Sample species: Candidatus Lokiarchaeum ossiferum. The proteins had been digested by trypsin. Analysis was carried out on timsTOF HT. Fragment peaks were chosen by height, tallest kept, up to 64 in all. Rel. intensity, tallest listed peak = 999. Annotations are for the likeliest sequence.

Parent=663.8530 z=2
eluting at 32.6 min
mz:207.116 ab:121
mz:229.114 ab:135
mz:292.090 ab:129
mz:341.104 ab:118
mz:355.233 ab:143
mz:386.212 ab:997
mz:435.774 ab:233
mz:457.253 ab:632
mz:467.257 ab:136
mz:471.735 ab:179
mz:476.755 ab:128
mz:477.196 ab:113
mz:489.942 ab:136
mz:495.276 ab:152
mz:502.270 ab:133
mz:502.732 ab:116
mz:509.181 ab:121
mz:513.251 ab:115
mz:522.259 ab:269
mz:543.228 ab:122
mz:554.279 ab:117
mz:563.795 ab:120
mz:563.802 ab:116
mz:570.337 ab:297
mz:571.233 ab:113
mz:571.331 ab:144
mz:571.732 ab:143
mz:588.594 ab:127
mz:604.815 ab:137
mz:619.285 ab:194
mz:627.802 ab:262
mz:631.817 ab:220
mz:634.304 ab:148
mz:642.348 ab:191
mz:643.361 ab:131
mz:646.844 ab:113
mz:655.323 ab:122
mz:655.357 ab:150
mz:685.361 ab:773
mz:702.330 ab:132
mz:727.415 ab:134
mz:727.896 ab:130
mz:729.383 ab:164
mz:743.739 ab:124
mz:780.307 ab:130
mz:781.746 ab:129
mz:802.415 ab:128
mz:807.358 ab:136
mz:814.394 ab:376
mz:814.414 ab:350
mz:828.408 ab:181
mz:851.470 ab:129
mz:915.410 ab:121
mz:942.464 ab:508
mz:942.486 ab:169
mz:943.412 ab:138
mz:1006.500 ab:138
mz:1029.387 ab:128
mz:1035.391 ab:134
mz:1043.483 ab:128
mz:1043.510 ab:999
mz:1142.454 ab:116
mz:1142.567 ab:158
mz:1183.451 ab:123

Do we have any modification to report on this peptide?
No, none.

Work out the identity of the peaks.
1043.510 -> y9+, 386.212 -> y3+, 685.361 -> y6+, 457.253 -> y4+, 942.464 -> y8+, 814.414 -> y7+, 570.337 -> y5+, 522.259 -> y9++, 642.348 -> b6+, 471.735 -> y8++, 1142.567 -> y10+, 513.251 -> y9-H2O++

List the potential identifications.
  ALVTQEDLAPNR [99%]

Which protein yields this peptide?
DNA-directed RNA polymerase subunit beta (NEF87_002137, A0ABY6HSL7), residues 175 to 186.